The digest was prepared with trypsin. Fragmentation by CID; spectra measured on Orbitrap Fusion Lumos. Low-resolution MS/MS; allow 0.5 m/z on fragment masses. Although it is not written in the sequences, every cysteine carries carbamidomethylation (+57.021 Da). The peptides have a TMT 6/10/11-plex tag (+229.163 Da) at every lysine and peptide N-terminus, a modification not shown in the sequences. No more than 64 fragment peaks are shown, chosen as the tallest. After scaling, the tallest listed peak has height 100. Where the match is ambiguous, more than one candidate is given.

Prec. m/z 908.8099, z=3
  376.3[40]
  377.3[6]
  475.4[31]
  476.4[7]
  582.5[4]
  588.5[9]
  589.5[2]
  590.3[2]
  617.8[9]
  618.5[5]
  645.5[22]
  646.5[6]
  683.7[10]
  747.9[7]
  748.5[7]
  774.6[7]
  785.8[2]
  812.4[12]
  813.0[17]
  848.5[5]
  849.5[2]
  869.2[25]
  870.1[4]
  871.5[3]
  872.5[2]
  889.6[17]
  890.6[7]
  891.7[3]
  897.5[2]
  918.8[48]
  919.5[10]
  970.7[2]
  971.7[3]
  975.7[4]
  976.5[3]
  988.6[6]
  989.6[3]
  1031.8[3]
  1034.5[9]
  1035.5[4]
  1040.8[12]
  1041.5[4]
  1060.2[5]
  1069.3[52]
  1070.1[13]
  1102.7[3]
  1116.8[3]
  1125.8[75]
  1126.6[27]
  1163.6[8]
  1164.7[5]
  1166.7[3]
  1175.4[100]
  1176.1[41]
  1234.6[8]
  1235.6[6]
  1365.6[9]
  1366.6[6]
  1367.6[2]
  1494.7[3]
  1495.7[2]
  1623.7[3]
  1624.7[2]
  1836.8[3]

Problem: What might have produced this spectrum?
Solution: ATFLDAWEAMEELVDEGLVK (very high)

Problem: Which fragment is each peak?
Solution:
- y1, 376.3
- y1 13C, 377.3
- y2, 475.4
- y2 13C, 476.4
- y3, 588.5
- y3 13C, 589.5
- b9^2+, 617.8
- y4, 645.5
- y4 13C, 646.5
- b10^2+, 683.7
- b11^2+, 747.9
- y5, 774.6
- b12^2+, 812.4
- b6, 848.5
- b6 13C, 849.5
- b13^2+, 869.2
- y6-18, 871.5
- y6, 889.6
- y6 13C, 890.6
- b14^2+, 918.8
- y7, 988.6
- y7 13C, 989.6
- b7, 1034.5
- b7 13C, 1035.5
- b16^2+, 1040.8
- b17-18^2+, 1060.2
- b17^2+, 1069.3
- b18^2+, 1125.8
- b8, 1163.6
- b8 13C, 1164.7
- b19^2+, 1175.4
- b9, 1234.6
- b9 13C, 1235.6
- b10, 1365.6
- b10 13C, 1366.6
- b11, 1494.7
- b11 13C, 1495.7
- b12, 1623.7
- b12 13C, 1624.7

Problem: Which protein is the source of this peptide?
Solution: Aldo-keto reductase family 1 member B10 (AKR1B10, O60218), residues 136 to 155.

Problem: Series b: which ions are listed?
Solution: b6, b7, b8, b9, b10, b11, b12, b13, b14, b16, b17, b18 and b19.